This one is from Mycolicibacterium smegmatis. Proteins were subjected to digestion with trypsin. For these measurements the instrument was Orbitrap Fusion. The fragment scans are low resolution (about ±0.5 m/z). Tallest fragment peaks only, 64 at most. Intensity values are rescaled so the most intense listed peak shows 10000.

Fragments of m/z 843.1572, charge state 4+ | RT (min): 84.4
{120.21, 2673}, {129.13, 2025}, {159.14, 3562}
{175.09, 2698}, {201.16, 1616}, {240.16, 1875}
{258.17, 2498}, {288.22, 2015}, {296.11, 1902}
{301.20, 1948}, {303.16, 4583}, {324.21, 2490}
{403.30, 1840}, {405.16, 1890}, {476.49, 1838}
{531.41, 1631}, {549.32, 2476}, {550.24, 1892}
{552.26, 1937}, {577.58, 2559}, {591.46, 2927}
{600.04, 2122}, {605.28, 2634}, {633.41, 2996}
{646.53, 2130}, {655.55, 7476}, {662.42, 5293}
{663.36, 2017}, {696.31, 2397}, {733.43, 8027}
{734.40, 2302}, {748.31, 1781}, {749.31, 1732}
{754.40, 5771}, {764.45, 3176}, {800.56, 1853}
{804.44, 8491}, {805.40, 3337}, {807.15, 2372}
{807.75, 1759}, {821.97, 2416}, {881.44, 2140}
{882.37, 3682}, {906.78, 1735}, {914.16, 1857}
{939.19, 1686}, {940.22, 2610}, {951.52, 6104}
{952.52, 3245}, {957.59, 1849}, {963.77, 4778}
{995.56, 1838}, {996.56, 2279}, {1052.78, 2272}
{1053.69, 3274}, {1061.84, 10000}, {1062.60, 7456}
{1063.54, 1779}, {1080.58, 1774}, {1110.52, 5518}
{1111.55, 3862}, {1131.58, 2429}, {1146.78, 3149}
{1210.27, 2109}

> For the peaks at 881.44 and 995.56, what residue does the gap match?
The step is 114.12; asparagine (N) has residue mass 114.04 and matches it.

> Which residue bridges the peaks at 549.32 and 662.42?
The two peaks differ by 113.10; this matches leucine or isoleucine (L/I), residue mass 113.08.

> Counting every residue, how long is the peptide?
It contains 28 residues.

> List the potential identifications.
IDWHTDLNDPHVRDYINGEQFAALMDRK
Probability: 99%

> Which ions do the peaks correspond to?
y7 = 804.44; y6 = 733.43; y8 = 951.52; y19^3 = 754.40; b9 = 1110.52; y5 = 662.42; y16^2 = 963.77; y2 = 303.16; b9 isotope = 1111.55; imm. W = 159.14; y7 isotope = 805.40; y8 isotope = 952.52; b19^3 = 764.45; y11^2 = 633.41; imm. F = 120.21; y4 = 549.32; y6 isotope = 734.40; b7 = 881.44; b20^2 = 1210.27; y1-H2O = 129.13; y5 isotope = 663.36; b4 = 552.26; b13^2 = 800.56; y8^2 = 476.49; b8 = 995.56; y23^3 = 906.78; a2 = 201.16

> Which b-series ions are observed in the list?
b4, b7, b8, b9, b13, b19 and b20.

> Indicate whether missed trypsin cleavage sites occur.
2 (after R13 and R27).

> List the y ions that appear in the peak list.
y2, y4, y5, y6, y7, y8, y11, y16, y19 and y23.

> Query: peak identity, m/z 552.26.
That peak, m/z 552.26, is b4: the first 4 residues (IDWH), charge 1+.